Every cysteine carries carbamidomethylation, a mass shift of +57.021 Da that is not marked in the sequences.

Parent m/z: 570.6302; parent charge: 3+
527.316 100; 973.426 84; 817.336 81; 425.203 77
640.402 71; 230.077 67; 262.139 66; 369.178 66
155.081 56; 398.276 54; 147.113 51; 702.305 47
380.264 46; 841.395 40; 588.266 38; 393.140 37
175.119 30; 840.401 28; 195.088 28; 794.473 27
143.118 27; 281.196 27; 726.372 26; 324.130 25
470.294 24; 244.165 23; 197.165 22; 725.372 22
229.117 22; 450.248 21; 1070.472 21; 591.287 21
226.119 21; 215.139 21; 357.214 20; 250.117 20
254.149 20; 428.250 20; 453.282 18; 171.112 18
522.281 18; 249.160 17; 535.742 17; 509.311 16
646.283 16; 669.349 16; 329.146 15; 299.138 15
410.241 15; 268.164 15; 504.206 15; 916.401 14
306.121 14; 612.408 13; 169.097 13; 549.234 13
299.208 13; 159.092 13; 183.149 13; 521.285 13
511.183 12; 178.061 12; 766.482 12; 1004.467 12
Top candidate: GLKVEIPGVDNYYDK
Reliability: 99%
Not ruled out: none
Mods: none | Formula: C78H120N18O25 | Theoretical neutral mass: 1708.8672 Da | Error: +0.9 ppm | Explained intensity: 68% | Bond coverage: 13 of 14 | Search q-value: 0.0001 | Protein match: Elongation factor 2 (MMYC01_204380, A0A175W8E2) | Protein positions: 831-845 | Protein's organism: Madurella mycetomatis | Order not fixed by the main ion series: G1-L2
Fragment matches: a2 = 143.118, y1 = 147.113, internal-PG = 155.081, b2 = 171.112, internal-VE = 229.117, internal-DN = 230.077, internal-PGV = 254.149, y2 = 262.139, internal-IPG = 268.164, b3-H2O = 281.196, b3 = 299.208, internal-VDN = 329.146, internal-KVE = 357.214, internal-PGVD = 369.178, b4-H2O = 380.264, internal-DNY = 393.140, b4 = 398.276, y3 = 425.203, internal-LKVE = 470.294, b5-H2O = 509.311, b5 = 527.316, y9(2+) = 535.742, y4 = 588.266, a6 = 612.408, b6 = 640.402, internal-PGVDNY = 646.283, y5 = 702.305, a8 = 766.482, b8 = 794.473, y6 = 817.336, y7 = 916.401, y8 = 973.426, y9 = 1070.472

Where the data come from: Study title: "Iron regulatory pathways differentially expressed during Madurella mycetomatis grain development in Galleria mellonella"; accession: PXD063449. The sample analysed here came from Madurella mycetomatis. Recorded for this sample: strain: MM55; material: mycelia; treatment: iron limitation; time: 7 days; medium: iron-deplete yeast nitrogen base with glucose and glutamine, pH 6.5; extract: SDS lysate, FASP tryptic digest. Digestion enzyme: trypsin. The instrument in this experiment was Q Exactive; ions were fragmented by HCD.